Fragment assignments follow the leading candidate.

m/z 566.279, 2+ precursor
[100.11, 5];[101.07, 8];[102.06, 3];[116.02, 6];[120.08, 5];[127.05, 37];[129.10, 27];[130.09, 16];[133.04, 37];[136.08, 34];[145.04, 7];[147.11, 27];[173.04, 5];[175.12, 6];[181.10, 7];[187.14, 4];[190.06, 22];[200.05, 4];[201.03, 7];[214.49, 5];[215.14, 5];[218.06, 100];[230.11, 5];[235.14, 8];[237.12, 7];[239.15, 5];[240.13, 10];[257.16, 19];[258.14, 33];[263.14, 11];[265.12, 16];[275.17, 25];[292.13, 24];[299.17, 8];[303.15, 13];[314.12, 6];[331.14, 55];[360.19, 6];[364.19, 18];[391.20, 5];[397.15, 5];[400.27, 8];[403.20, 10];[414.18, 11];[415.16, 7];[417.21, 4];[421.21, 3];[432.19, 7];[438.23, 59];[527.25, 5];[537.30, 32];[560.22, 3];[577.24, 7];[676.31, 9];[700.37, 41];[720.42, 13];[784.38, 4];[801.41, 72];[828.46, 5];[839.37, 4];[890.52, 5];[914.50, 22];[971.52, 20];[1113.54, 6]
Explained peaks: y1 +K 147.11 | y2 +Q 275.17 | y3 +Y 438.23 | y4 +V 537.30 | y5 +Y 700.37 | y6 +T 801.41 | y7 +L 914.50 | y8 +G 971.52 | b2 +C[+57.0215]G 218.06 | b3 +L 331.14 | b4 +T 432.19 | y1-H2O 129.10 | y1-NH3 130.09 | y2-H2O 257.16 | y2-NH3 258.14 | y3-NH3 421.21 | y6-NH3 784.38 | b2-H2O 200.05 | b4-H2O 414.18 | b5-H2O 577.24 | b6-H2O 676.31 | b7-H2O 839.37 | a1 133.04 | a2 190.06 | a3 303.15 | int(LT-CO) 187.14 | int(LT) 215.14 | int(YV-CO) 235.14 | int(TY-CO) 237.12 | int(YV) 263.14 | int(TY) 265.12 | int(YQ) 292.13 | int(TYV) 364.19 | int(VYQ) 391.20 | int(TYVY) 527.25 | imm. Q 101.07 | imm. Y 136.08
Leading candidate: C[+57.0215]GLTYVYQK (confidence 99%)
Bonds covered: 8 of 8
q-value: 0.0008
Stretches of unproven order: none

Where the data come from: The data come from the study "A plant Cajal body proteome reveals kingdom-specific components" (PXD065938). Biological source: Nicotiana benthamiana. Sample details: material: leaf; extract: streptavidin-enriched biotinylated proteins; treatment: biotin labelling; method: Q Exactive HF, top7; pooled peak list. Digestion of the proteins employed trypsin. Multiply charged fragments may be listed at their singly charged m/z, since the data were charge-deconvoluted.